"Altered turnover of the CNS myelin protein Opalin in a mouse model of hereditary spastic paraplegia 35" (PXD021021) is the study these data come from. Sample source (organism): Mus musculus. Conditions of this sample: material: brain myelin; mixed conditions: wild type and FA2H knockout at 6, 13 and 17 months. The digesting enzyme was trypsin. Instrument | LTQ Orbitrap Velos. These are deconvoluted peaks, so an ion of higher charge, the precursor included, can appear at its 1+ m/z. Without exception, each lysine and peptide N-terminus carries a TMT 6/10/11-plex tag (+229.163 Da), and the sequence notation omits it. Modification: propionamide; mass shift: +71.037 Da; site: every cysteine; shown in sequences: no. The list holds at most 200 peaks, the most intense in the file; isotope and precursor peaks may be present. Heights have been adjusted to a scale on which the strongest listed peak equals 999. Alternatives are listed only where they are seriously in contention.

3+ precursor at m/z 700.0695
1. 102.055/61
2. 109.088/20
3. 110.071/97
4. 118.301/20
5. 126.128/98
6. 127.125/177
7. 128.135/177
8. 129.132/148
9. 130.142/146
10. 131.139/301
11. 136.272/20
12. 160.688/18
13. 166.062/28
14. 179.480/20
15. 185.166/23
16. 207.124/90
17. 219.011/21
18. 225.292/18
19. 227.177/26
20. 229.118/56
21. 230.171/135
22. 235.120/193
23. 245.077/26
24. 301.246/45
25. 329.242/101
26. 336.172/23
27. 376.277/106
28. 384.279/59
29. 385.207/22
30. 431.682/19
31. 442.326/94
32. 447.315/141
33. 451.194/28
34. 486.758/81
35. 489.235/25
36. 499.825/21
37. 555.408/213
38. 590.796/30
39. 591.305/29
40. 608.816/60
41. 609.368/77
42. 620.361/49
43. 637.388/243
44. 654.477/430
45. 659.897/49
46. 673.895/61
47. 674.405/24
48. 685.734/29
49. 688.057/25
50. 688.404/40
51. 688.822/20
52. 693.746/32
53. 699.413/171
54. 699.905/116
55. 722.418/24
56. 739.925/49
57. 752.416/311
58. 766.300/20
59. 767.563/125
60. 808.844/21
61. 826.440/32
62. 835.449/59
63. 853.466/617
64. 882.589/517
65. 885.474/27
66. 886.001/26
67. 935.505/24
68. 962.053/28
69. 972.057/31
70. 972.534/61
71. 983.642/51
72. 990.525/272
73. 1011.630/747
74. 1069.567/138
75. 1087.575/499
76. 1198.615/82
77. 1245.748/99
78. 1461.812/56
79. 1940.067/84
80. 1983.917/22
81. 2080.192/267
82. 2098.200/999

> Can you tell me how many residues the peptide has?
14 amino acid residues.

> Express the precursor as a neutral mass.
Using (m/z − 1.00728) × 3, the mass is 2097.187 Da.

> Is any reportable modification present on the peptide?
Yes - oxidation to kynurenine on W12.

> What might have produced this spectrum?
VLLVIDEPHTDW(+3.99)AK - highly likely, 90%

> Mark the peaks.
y1 = 376.28, y2 = 447.32, y3 = 637.39, y4 = 752.42, y5 = 853.47, y6 = 990.53, y7 = 1087.58, y8++ = 608.82, b1 = 329.24, b2 = 442.33, b3 = 555.41, b4 = 654.48, b5 = 767.56, b6 = 882.59, b7 = 1011.63, b9 = 1245.75, b10++ = 673.90, b11 = 1461.81, y3-NH3 = 620.36, y5-H2O = 835.45, y6-H2O++ = 486.76, y7-H2O = 1069.57, y8-H2O = 1198.62, a1 = 301.25, a7 = 983.64, prec = 2098.20, int PH-CO = 207.12, int LL = 227.18, int ID = 229.12, int PH = 235.12, int DE = 245.08, int PHTD = 451.19, E immonium = 102.06, H immonium = 110.07, tag ion = 230.17, reporter = 126.13, reporter = 127.13, reporter = 128.14, reporter = 129.13, reporter = 130.14, reporter = 131.14

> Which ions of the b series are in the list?
b1, b2, b3, b4, b5, b6, b7, b9, b10 and b11.

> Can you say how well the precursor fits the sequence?
From the calculated m/z, 700.0698, an error of -0.4 ppm follows.

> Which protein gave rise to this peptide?
Synapsin-1 (Syn1, O88935), residues 115 to 128.